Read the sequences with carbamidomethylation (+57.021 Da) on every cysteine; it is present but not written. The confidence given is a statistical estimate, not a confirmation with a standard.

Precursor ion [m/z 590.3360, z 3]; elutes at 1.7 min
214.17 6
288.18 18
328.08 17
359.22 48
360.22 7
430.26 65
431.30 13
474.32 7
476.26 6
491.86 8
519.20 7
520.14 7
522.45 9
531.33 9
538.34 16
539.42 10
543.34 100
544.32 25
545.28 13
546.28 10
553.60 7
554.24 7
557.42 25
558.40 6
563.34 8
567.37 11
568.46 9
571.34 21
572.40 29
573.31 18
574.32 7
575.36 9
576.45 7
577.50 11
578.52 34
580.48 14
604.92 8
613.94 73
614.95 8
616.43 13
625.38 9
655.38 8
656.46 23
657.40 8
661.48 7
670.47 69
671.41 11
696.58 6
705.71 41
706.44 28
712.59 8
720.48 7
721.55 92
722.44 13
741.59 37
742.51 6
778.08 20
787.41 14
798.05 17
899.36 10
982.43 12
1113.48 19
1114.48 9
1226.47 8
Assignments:
- 288.18: y2 +IR
- 359.22: y3 +A
- 430.26: y4 +A
- 543.34: y5 +I
- 656.46: y6 +L
- 787.41: y7 +M
- 522.45: y10^2 +GAQ
- 616.43: y12^2 +ST
- 721.55: y14^2 +PL
- 778.08: y15^2 +I
- 328.08: b3 +VDI
- 538.34: b5 +PL
- 625.38: b6 +S
- 982.43: b10
- 491.86: b10^2
- 1113.48: b11 +M
- 557.42: b11^2
- 613.94: b12^2 +L
- 670.47: b13^2 +I
- 705.71: b14^2 +A
- 741.59: b15^2 +A
- 798.05: b16^2 +I
- 712.59: y14-H2O^2
- 604.92: b12-H2O^2
- 661.48: b13-H2O^2
- 360.22: y3 13C
- 431.30: y4 13C
- 544.32: y5 13C
- 657.40: y6 13C
- 1114.48: b11 13C
Top candidate: VDIPLSTGAQMLIAAIR, confident, 99%
Elemental formula: C78H137N21O23S
Theoretical neutral mass: 1767.9917 Da
Observed mass: 1767.986 Da
Stretches of unproven order: V1-D2, P4-L5, G8-Q10

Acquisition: Proteolysis: trypsin. Mass spectrometer used: LTQ Orbitrap Velos. Low-resolution MS/MS; allow 0.5 m/z on fragment masses.